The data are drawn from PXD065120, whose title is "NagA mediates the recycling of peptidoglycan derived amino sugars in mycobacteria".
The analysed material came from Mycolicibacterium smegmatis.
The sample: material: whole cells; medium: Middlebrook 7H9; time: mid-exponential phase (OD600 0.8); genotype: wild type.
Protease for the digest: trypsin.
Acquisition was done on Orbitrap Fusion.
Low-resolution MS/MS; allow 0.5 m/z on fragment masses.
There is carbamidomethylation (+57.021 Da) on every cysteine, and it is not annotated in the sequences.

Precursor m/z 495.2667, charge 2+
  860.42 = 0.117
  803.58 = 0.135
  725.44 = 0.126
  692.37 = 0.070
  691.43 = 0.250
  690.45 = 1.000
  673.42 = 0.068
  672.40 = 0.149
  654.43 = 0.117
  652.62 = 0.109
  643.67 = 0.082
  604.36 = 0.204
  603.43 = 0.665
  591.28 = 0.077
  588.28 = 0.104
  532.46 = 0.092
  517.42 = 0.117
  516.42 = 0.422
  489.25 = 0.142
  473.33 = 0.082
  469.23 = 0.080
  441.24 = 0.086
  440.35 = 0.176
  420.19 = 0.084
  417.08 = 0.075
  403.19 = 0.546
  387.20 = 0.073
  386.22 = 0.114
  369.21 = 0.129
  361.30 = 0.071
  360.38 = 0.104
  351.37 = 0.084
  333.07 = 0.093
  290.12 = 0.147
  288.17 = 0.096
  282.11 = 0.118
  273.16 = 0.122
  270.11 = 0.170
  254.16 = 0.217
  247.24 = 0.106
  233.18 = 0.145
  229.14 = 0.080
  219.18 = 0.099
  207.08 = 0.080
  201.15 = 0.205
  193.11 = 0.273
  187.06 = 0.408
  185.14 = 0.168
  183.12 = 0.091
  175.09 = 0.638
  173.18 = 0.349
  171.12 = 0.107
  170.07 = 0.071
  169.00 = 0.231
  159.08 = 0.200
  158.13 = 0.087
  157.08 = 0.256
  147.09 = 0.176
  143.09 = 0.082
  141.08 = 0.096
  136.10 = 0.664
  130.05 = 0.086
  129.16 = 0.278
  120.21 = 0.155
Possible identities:
  EGLSSLLDR, firm
Mods: none
Formula: C41H72N12O16
Cleavages seen: 8 of 8
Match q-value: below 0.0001
From protein: Two-component system response regulator (MSMEI_0957, I7FXE1)
Location: 17-25
Annotated peaks:
157.08	y1-H2O
159.08	a2
169.00	b2-H2O
175.09	y1
187.06	b2
282.11	b3-H2O
290.12	y2
369.21	b4-H2O
386.22	y3-NH3
387.20	b4
403.19	y3
516.42	y4
517.42	y4+i
603.43	y5
604.36	y5+i
672.40	y6-H2O or a7
690.45	y6
691.43	y6+i
803.58	y7
860.42	y8